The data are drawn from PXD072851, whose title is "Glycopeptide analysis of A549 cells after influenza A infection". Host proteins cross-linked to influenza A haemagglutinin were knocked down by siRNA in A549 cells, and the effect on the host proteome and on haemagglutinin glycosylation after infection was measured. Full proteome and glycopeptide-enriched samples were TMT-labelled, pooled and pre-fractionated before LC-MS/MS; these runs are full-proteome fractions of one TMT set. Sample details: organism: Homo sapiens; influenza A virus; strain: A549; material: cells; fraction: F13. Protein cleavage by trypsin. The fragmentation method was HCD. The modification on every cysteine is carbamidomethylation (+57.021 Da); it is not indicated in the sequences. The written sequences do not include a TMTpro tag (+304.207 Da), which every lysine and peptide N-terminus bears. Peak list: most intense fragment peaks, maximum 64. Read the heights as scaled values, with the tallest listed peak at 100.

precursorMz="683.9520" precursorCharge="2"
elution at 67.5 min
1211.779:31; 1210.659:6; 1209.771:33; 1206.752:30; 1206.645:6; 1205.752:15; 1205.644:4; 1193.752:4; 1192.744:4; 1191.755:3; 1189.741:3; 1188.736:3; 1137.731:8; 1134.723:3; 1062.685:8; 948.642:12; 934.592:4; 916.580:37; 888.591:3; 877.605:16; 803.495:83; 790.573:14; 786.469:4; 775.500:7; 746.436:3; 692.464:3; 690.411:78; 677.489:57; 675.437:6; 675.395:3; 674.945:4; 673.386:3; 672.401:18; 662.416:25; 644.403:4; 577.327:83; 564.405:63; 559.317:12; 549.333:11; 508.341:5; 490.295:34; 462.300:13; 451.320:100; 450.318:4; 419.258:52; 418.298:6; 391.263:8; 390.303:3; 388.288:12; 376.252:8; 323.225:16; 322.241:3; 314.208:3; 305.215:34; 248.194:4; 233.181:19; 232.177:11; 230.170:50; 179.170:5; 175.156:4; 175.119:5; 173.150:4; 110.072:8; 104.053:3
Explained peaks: y1 +K at 451.320, y2 +L at 564.405, y3 +L at 677.489, y4 +I at 790.573, y5 +S at 877.605, y6 +A at 948.642, b1 +N at 419.258, b2 +A at 490.295, b3 +S at 577.327, b4 +I at 690.411, b5 +L at 803.495, b6 +L at 916.580, b3-H2O at 559.317, b4-H2O at 672.401, b4-NH3 at 673.386, b5-NH3 at 786.469, a1 at 391.263, a2 at 462.300, a3 at 549.333, a4 at 662.416, a5 at 775.500, p-H2O^2 at 674.945, p-NH3^2 at 675.437, internal SIL at 314.208, whole tag at 305.215
Leading candidate: NASILLK (very high)
Molecular formula: C50[13C]14H113N11[15N]4O16
Monoisotopic mass: 1365.8841 Da
Precursor mass error: +3.9 ppm
Bonds covered: 6 of 6
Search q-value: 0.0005
From protein: Ankyrin repeat and KH domain-containing protein 1 (ANKHD1, Q8IWZ3)
Species: Homo sapiens